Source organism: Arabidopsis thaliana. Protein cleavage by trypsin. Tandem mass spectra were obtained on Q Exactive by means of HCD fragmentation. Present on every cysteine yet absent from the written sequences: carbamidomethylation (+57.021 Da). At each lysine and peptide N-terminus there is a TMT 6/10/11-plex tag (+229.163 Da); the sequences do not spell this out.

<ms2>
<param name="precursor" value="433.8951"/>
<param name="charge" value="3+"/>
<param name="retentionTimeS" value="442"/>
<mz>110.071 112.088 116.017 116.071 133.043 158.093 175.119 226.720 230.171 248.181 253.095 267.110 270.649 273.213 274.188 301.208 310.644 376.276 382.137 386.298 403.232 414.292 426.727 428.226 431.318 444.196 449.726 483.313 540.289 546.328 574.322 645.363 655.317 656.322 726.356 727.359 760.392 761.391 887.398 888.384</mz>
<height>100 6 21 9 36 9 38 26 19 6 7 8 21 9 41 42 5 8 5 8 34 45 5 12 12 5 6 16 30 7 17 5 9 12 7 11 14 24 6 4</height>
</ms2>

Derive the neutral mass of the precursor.
1298.663 Da, from (m/z − 1.00728) × 3.

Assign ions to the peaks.
175.119 = y1; 274.188 = y2; 403.232 = y3; 540.289 = y4; 270.649 = y4^2+; 655.317 = y5; 726.356 = y6; 301.208 = b1; 414.292 = b2; 574.322 = b3; 645.363 = b4; 760.392 = b5; 158.093 = y1-17; 273.213 = a1; 386.298 = a2; 546.328 = a3; 428.226 = precursor-17^3+; 253.095 = int DH; 267.110 = int HE; 382.137 = int DHE; 110.071 = immonium H; 112.088 = immonium R-17; 133.043 = immonium C(cam); 230.171 = cleaved tag

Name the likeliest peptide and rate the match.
{"ALCADHEVR": "90%"}

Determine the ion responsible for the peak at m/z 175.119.
It is y1 at m/z 175.119: the last residue (R), charge 1+.

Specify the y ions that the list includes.
y1, y2, y3, y4, y5 and y6.

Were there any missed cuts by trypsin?
No site was missed.

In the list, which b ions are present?
b1, b2, b3, b4 and b5.